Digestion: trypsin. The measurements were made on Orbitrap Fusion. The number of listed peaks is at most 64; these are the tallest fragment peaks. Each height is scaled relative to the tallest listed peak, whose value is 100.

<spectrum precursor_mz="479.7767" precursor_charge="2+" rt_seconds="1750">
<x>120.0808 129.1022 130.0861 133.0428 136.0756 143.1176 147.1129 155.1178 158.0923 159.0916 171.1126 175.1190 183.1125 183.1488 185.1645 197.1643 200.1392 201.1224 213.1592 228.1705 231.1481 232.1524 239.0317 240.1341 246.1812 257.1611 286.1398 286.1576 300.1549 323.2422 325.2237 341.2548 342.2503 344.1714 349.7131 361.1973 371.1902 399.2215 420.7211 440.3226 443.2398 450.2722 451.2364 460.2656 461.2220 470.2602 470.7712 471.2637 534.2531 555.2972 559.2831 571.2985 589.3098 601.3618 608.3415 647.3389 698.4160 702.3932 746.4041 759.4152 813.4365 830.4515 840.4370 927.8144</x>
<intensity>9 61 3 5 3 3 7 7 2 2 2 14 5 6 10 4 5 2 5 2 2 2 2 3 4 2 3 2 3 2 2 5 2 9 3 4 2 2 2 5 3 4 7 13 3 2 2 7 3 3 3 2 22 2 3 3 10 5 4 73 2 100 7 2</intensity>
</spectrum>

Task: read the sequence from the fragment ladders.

Neutral precursor mass: 957.539 Da, from m/z 479.7767 at charge 2+.

y series, C-terminal residue first, counted from water plus a proton (19.018):
y1 175.1190: +156.1012 = R
y2 361.1973: +186.0783 = W
y3 460.2656: +99.0683 = V
y4 589.3098: +129.0442 = E
y5 702.3932: +113.0834 = L/I
y6 759.4152: +57.0220 = G
y7 830.4515: +71.0363 = A
Remaining mass between the last y ion and MH+: 128.09 = K

b ions in order from the N-terminus, measured from a proton (1.007):
b2 200.1392: +199.1319 = maybe A + K; order not shown
b3 257.1611: +57.0219 = G

Sequence matched: KAGIEVWR (theoretical mass 957.540 Da). These steps cannot tell L from I.

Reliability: 0.99
Peak labels: 143.1176: internal-GI-CO; 158.0923: y1-NH3; 159.0916: W immonium; 171.1126: internal-GI; 175.1190: y1; 183.1125: b2-NH3; 200.1392: b2; 240.1341: b3-NH3; 257.1611: b3; 286.1576: internal-VW; 300.1549: internal-GIE; 344.1714: y2-NH3; 361.1973: y2; 371.1902: internal-AGIE; 399.2215: internal-GIEV; 443.2398: y3-NH3; 460.2656: y3; 470.7712: precursor-H2O++; 471.2637: precursor-NH3++; 571.2985: y4-H2O; 589.3098: y4; 702.3932: y5; 759.4152: y6; 830.4515: y7